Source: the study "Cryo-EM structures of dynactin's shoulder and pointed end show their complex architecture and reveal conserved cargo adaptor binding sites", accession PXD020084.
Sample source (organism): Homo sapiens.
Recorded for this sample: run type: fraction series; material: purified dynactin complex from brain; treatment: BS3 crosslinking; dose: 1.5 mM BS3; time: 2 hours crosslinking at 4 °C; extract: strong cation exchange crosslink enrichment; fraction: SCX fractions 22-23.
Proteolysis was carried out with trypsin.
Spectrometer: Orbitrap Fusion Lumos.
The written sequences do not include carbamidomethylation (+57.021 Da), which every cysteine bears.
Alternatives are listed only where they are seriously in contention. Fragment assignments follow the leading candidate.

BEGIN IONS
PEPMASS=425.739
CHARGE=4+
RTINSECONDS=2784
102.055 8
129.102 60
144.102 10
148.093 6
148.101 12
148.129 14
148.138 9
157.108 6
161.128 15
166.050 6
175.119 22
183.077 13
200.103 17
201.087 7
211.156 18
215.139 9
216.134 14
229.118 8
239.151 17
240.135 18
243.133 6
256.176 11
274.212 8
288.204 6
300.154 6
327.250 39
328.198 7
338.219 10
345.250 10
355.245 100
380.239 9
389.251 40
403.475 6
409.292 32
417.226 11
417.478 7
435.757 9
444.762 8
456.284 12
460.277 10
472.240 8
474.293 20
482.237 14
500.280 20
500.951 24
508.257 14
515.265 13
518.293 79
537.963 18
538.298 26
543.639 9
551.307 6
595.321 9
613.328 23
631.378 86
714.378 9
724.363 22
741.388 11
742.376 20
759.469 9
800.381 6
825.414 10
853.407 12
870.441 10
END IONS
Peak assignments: immonium E 102.055, y1-H2O 157.108, y1 175.119, b2-NH3 183.077, b2 200.103, y2 288.204, y6^2+ 380.239, y3 389.251, y7-H2O^2+ 435.757, y7^2+ 444.762, y4-H2O 500.280, y12^3+ 500.951, y4 518.293, y13^3+ 543.639, y5 631.378, y6 759.469
Shortlist:
* AQVRDLEEKLETLR 99%
Formula: C72H126N22O25 | Theoretical neutral mass: 1698.9264 Da | Intensity explained: 33% | Backbone bonds with an ion: 9 of 13 | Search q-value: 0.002